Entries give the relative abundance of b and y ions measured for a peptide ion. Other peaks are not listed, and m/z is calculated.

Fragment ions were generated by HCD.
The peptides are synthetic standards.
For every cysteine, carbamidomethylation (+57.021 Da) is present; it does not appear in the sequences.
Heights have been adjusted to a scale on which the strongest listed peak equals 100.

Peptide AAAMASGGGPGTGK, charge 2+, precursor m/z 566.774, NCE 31
(143.0815 26%) [b2]
(147.1128 4%) [y1]
(204.1343 9%) [y2]
(214.1186 61%) [b3]
(305.1819 3%) [y3]
(345.1591 21%) [b4]
(359.1799 1%) [y9 2+]
(394.6985 2%) [y10 2+]
(416.1962 8%) [b5]
(459.2562 11%) [y5]
(460.2187 5%) [y11 2+]
(495.7373 2%) [y12 2+]
(503.2282 3%) [b6]
(516.2776 10%) [y6]
(573.2991 14%) [y7]
(630.3206 44%) [y8]
(717.3526 91%) [y9]
(788.3897 100%) [y10]
(828.3669 1%) [b11]
(919.4302 27%) [y11]
(929.4146 1%) [b12]
(990.4673 14%) [y12]

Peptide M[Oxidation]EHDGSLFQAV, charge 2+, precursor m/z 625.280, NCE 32
(118.0863 22%) [y1]
(189.1234 30%) [y2]
(317.1819 4%) [y3]
(393.6580 6%) [b7 2+]
(414.1442 6%) [b3]
(467.1922 10%) [b8 2+]
(529.1711 7%) [b4]
(531.2215 4%) [b9 2+]
(566.7401 4%) [b10 2+]
(586.1926 6%) [b5]
(673.2246 26%) [b6]
(786.3087 100%) [b7]
(933.3771 56%) [b8]
(1061.4357 15%) [b9]
(1132.4728 3%) [b10]

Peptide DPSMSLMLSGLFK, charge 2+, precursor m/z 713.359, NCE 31
(147.1128 9%) [y1]
(213.0870 28%) [b2]
(294.1812 21%) [y2]
(300.1190 60%) [b3]
(407.2653 5%) [y3]
(431.1595 7%) [b4]
(464.2867 19%) [y4]
(518.1915 11%) [b5]
(551.3188 36%) [y5]
(631.2756 7%) [b6]
(655.8460 9%) [y12 2+]
(664.4028 32%) [y6]
(762.3161 4%) [b7]
(795.4433 52%) [y7]
(875.4001 3%) [b8]
(908.5274 36%) [y8]
(995.5594 100%) [y9]
(1126.5999 31%) [y10]
(1213.6320 32%) [y11]

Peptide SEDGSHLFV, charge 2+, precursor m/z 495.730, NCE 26
(118.0863 17%) [y1]
(217.0819 75%) [b2]
(265.1547 16%) [y2]
(307.1143 2%) [b6 2+]
(332.1089 10%) [b3]
(363.6563 6%) [b7 2+]
(437.1905 4%) [b8 2+]
(452.2140 2%) [y8 2+]
(515.2977 5%) [y4]
(602.3297 3%) [y5]
(613.2213 8%) [b6]
(659.3511 20%) [y6]
(726.3053 24%) [b7]
(774.3781 100%) [y7]
(873.3737 20%) [b8]
(903.4207 4%) [y8]

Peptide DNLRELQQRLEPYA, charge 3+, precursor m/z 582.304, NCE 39
(230.0771 10%) [b2]
(253.1183 8%) [y2]
(343.1612 2%) [b3]
(350.1711 8%) [y3]
(499.2623 4%) [b4]
(577.3073 33%) [b9 2+]
(628.3049 5%) [b5]
(633.8493 13%) [b10 2+]
(698.3706 100%) [b11 2+]
(741.3890 5%) [b6]
(746.8970 28%) [b12 2+]
(748.3988 2%) [y6]
(758.4175 2%) [y12 2+]
(815.4390 5%) [y13 2+]
(828.4286 5%) [b13 2+]
(869.4476 5%) [b7]
(997.5061 1%) [b8]

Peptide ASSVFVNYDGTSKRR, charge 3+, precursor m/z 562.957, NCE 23
(159.0764 11%) [b2]
(246.1084 3%) [b3]
(345.1768 4%) [b4]
(352.7117 3%) [y6 2+]
(491.7569 3%) [y8 2+]
(492.2453 3%) [b5]
(548.7783 18%) [y9 2+]
(598.3126 34%) [y10 2+]
(671.8467 100%) [y11 2+]
(704.4162 1%) [y6]
(721.3810 18%) [y12 2+]
(764.8970 42%) [y13 2+]
(808.4130 8%) [y14 2+]

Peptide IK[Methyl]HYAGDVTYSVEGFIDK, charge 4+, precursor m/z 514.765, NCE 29
(147.1128 8%) [y1]
(256.2020 3%) [b2]
(262.1397 40%) [y2]
(375.2238 22%) [y3]
(400.2085 37%) [b7 2+]
(449.7427 29%) [b8 2+]
(500.2665 53%) [b9 2+]
(522.2922 4%) [y4]
(579.3137 76%) [y5]
(581.7982 22%) [b10 2+]
(625.3142 40%) [b11 2+]
(674.8484 5%) [b12 2+]
(708.3563 100%) [y6]
(799.4097 15%) [b7]
(807.4247 25%) [y7]
(894.4567 21%) [y8]
(898.4781 16%) [b8]
(999.5258 10%) [b9]

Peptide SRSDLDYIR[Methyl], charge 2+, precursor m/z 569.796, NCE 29
(189.1346 50%) [y1]
(244.1404 10%) [b2]
(446.1994 41%) [b4]
(465.2820 96%) [y3]
(559.2834 3%) [b5]
(580.3090 11%) [y4]
(674.3104 100%) [b6]
(693.3930 40%) [y5]
(808.4199 9%) [y6]
(837.3737 33%) [b7]
(895.4520 50%) [y7]
(950.4578 39%) [b8]

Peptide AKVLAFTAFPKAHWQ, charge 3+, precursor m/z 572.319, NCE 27
(147.0764 21%) [y1]
(200.1394 92%) [b2]
(299.2078 41%) [b3]
(333.1557 33%) [y2]
(366.2262 2%) [b7 2+]
(383.7034 28%) [y6 2+]
(412.2918 11%) [b4]
(457.2376 10%) [y7 2+]
(470.2146 5%) [y3]
(483.3289 7%) [b5]
(492.7561 3%) [y8 2+]
(541.2518 5%) [y4]
(543.2800 15%) [y9 2+]
(616.8142 26%) [y10 2+]
(630.3973 5%) [b6]
(652.3328 43%) [y11 2+]
(669.3467 3%) [y5]
(691.9008 13%) [b13 2+]
(708.8748 71%) [y12 2+]
(731.4450 5%) [b7]
(758.4090 100%) [y13 2+]
(766.3995 52%) [y6]
(784.9404 5%) [b14 2+]
(802.4822 13%) [b8]
(913.4679 15%) [y7]
(949.5505 3%) [b9]
(984.5050 10%) [y8]
(1085.5527 10%) [y9]
(1232.6211 3%) [y10]
(1303.6582 3%) [y11]

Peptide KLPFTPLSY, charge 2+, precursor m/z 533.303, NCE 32
(182.0812 100%) [y1]
(242.1863 17%) [b2]
(269.1132 82%) [y2]
(294.1812 3%) [b5 2+]
(339.2391 3%) [b3]
(342.7076 5%) [b6 2+]
(382.1973 3%) [y3]
(479.2500 31%) [y4]
(486.3075 7%) [b4]
(580.2977 8%) [y5]
(587.3552 32%) [b5]
(684.4079 6%) [b6]
(797.4920 30%) [b7]
(824.4189 8%) [y7]
(884.5240 14%) [b8]

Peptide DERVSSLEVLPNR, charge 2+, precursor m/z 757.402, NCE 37
(175.1190 17%) [y1]
(245.0768 8%) [b2]
(289.1619 1%) [y2]
(386.2146 18%) [y3]
(401.1779 8%) [b3]
(458.7222 1%) [b8 2+]
(499.2987 7%) [y4]
(598.3671 13%) [y5]
(635.3673 20%) [y11 2+]
(674.3104 2%) [b6]
(699.8886 100%) [y12 2+]
(727.4097 10%) [y6]
(787.3945 3%) [b7]
(840.4938 6%) [y7]
(916.4371 19%) [b8]
(927.5258 8%) [y8]
(1014.5579 23%) [y9]
(1015.5055 15%) [b9]
(1113.6262 13%) [y10]
(1128.5895 10%) [b10]
(1339.6852 3%) [b12]

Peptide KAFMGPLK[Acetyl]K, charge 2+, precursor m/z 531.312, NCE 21
(147.1128 30%) [y1]
(200.1394 24%) [b2]
(317.2183 17%) [y2]
(347.2078 11%) [b3]
(431.7464 4%) [y7 2+]
(458.2597 11%) [b8 2+]
(478.2483 27%) [b4]
(527.3552 13%) [y4]
(535.2697 7%) [b5]
(584.3766 47%) [y5]
(715.4171 29%) [y6]
(745.4066 14%) [b7]
(862.4855 86%) [y7]
(915.5121 41%) [b8]
(933.5226 100%) [y8]

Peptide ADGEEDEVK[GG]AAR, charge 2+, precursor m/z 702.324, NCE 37
(175.1190 28%) [y1]
(187.0713 67%) [b2]
(244.0928 35%) [b3]
(246.1561 20%) [y2]
(317.1932 52%) [y3]
(373.1354 9%) [b4]
(502.1780 2%) [b5]
(559.3311 73%) [y4]
(609.2914 1%) [y10 2+]
(617.2050 2%) [b6]
(658.3995 64%) [y5]
(746.2475 2%) [b7]
(787.4421 63%) [y6]
(902.4690 100%) [y7]
(1031.5116 88%) [y8]
(1160.5542 10%) [y9]
(1217.5757 23%) [y10]
(1332.6027 3%) [y11]

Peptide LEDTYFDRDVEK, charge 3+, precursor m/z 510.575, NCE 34
(147.1128 62%) [y1]
(243.1339 37%) [b2]
(276.1554 27%) [y2]
(323.6796 3%) [y5 2+]
(358.1609 5%) [b3]
(375.2238 25%) [y3]
(381.1931 1%) [y6 2+]
(454.7273 15%) [y7 2+]
(490.2508 5%) [y4]
(536.2589 38%) [y8 2+]
(586.7828 67%) [y9 2+]
(644.2962 100%) [y10 2+]
(646.3519 27%) [y5]
(708.8175 65%) [y11 2+]
(761.3788 29%) [y6]
(908.4472 71%) [y7]
(1071.5105 32%) [y8]
(1172.5582 9%) [y9]
(1287.5852 2%) [y10]